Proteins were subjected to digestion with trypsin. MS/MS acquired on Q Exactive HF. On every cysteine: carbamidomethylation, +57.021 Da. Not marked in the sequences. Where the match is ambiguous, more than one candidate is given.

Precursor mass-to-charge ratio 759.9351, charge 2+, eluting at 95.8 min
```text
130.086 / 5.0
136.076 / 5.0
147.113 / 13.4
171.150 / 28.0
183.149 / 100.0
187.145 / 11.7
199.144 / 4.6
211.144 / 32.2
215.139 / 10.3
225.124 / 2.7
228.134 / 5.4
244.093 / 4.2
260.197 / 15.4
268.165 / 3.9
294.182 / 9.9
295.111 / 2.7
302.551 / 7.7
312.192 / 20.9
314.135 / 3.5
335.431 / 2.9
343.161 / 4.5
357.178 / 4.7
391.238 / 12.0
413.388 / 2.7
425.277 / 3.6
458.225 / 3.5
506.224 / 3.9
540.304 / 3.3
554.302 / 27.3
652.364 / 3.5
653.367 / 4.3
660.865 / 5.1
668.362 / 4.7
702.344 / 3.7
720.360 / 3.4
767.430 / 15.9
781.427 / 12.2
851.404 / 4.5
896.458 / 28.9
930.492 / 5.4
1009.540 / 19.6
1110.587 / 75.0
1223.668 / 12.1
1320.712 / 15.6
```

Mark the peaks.
y1 +K 147.113, y2 +L 260.197, y3 +M 391.238, y4 +Y 554.302, y5 +V 653.367, y6 +Q 781.427, y7 +D 896.458, y8 +L 1009.540, y9 +T 1110.587, y10 +I 1223.668, y11++ +P 660.865, b2 +VV 199.144, y1-NH3 130.086, a2 171.150, int. PI-CO 183.149, int. IT-CO 187.145, int. PI 211.144, int. IT 215.139, int. QV 228.134, int. DQ 244.093, int. PIT-H2O 294.182, int. YM 295.111, int. PIT 312.192, int. DQV 343.161, int. LDQ 357.178, int. PITL 425.277, int. TLDQ 458.225, int. DQVY 506.224, int. PITLD 540.304, int. PITLDQ 668.362, imm Y 136.076

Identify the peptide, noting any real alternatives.
VVPITLDQVYMLK (almost certain)

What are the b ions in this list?
b2.

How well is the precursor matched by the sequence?
Theoretical m/z = 759.9336, thus error = +1.9 ppm.